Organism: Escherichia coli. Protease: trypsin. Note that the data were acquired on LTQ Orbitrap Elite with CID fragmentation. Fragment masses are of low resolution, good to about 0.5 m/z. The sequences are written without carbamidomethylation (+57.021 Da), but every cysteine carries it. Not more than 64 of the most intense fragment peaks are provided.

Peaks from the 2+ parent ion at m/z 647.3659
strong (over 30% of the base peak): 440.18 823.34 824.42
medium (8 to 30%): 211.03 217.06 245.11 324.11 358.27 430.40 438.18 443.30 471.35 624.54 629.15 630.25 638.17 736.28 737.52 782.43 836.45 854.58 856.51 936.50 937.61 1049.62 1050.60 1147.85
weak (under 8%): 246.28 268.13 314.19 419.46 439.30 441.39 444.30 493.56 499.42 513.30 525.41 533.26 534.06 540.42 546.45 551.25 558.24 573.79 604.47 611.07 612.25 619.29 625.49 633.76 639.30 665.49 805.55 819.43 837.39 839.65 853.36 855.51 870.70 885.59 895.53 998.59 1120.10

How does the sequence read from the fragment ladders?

The precursor has m/z 647.3659 and charge 2+, which gives a neutral mass of 1292.717 Da.

y series (read from the C-terminus; start 19.018, water plus a proton):
y(n) 438.18: +419.16 = a gap, not read here
y(n) 551.25: +113.07 = L/I
y(n) 665.49: +114.24 = N
y(n) 736.28: +70.79 = A
y(n) 823.34: +87.06 = S
y(n) 936.50: +113.16 = L/I
y(n) 1049.62: +113.12 = L/I
MH+ minus the last y ion: 244.10 = a gap, perhaps D + E, or F + P, or L/I + M, or M(+15.99) + P

With a proton (1.007) as the starting point, the b ladder from the N-terminus reads:
b2 245.11: +244.10 = a gap, perhaps D + E, or F + P, or L/I + M, or M(+15.99) + P
b3 358.27: +113.16 = L/I
b4 471.35: +113.08 = L/I
b5 558.24: +86.89 = S
b6 629.15: +70.91 = A
b8 856.51: +227.36 = a gap, perhaps A + R, or K/Q + V, or L/I + N
b10 1147.85: +291.34 = a gap, perhaps C(+57.02) + M, or K/Q + Y
Last b ion to whole peptide (MH+, less water): 127.86 = K/Q

Sequence with mass gaps: [gap 244.10]LLSANL[gap 291.34](K/Q). Each L may be isoleucine.

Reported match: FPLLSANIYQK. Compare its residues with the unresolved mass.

The gap of 244.10 is FP, calculated 244.121.
The gap of 291.34 is YQ, calculated 291.122.
Total: 1292.713 Da calculated, 1292.717 Da from the precursor.

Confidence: near certain
Identified fragments: 823.34 [y(7)]; 824.42 [y(7) M+1]; 936.50 [y(8)]; 438.18 [y(3)]; 471.35 [b(4)]; 443.30 [a(4)]; 358.27 [b(3)]; 937.61 [y(8) M+1]; 629.15 [b(6)]; 217.06 [a(2)]; 1049.62 [y(9)]; 736.28 [y(6)]; 856.51 [b(8)]; 245.11 [b(2)]; 638.17 [precursor-H2O++]; 1050.60 [y(9) M+1]; 1147.85 [b(10)]; 558.24 [b(5)]; 551.25 [y(4)]; 665.49 [y(5)]; 573.79 [y(10)++]; 805.55 [y(7)-H2O]; 439.30 [y(3) M+1]; 540.42 [b(5)-H2O]; 533.26 [y(4)-H2O]; 525.41 [y(9)++]